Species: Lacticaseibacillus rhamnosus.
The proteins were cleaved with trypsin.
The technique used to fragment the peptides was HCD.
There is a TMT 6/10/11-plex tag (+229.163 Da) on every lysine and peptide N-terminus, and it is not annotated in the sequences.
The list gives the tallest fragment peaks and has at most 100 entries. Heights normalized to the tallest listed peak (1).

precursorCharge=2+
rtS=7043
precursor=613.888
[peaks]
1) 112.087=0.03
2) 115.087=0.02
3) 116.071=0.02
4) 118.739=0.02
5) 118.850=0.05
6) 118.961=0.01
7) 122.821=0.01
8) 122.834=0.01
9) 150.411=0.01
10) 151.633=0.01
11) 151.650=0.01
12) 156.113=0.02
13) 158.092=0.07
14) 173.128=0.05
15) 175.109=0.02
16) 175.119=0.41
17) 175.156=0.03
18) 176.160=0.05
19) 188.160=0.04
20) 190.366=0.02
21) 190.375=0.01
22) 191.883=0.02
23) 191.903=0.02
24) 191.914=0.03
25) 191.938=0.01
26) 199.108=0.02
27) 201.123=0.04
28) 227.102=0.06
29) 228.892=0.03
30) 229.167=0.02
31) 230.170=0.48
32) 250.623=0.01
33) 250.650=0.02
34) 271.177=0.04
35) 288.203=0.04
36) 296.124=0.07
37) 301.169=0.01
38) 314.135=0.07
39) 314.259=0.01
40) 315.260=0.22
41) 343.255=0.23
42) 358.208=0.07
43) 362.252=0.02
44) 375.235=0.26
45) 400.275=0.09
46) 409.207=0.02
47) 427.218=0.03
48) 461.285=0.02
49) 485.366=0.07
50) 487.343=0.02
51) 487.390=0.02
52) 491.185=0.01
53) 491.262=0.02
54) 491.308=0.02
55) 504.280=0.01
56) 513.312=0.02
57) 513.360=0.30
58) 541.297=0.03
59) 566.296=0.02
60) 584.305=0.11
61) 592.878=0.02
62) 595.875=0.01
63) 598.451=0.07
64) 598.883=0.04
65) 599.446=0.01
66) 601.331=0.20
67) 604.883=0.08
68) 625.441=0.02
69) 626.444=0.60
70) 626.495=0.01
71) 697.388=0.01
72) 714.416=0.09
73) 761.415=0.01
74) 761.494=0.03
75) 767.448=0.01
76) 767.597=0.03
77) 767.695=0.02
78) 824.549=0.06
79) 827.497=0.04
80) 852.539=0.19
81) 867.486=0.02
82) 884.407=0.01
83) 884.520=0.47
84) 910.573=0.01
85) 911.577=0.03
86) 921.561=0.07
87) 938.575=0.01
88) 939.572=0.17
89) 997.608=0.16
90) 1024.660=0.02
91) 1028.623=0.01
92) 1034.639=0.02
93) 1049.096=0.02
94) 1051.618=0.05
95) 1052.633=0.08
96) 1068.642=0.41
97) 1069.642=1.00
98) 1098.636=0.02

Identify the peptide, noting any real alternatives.
IGLLPESIR (secure, 99%)

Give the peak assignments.
626.444 [b4], 230.170 [intact tag], 884.520 [y8], 175.119 [y1], 513.360 [b3], 375.235 [y3], 343.255 [b1], 315.260 [a1], 601.331 [y5], 852.539 [b6], 939.572 [b7], 584.305 [y5-17], 400.275 [b2], 714.416 [y6], 604.883 [parent-18(2+)], 485.366 [a3], 158.092 [y1-17], 358.208 [y3-17], 598.451 [a4], 296.124 [internal PES-18], 921.561 [b7-18], 314.135 [internal PES], 227.102 [internal PE], 824.549 [a6], 173.128 [internal SI-28], 271.177 [y2-17], 288.203 [y2], 827.497 [y7], 201.123 [internal SI], 911.577 [a7], 112.087 [immonium R-17], 427.218 [internal LPES], 1034.639 [b8-18], 199.108 [internal PE-28], 867.486 [y8-17], 697.388 [y6-17], 301.169 [y5(2+)], 504.280 [y4]

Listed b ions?
b1, b2, b3, b4, b6 and b7.

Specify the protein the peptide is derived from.
GTP cyclohydrolase 1 type 2 homolog (HWN39_09690, A0A7Y7QGH8), residues 138 to 146 (shared; other genes: 2).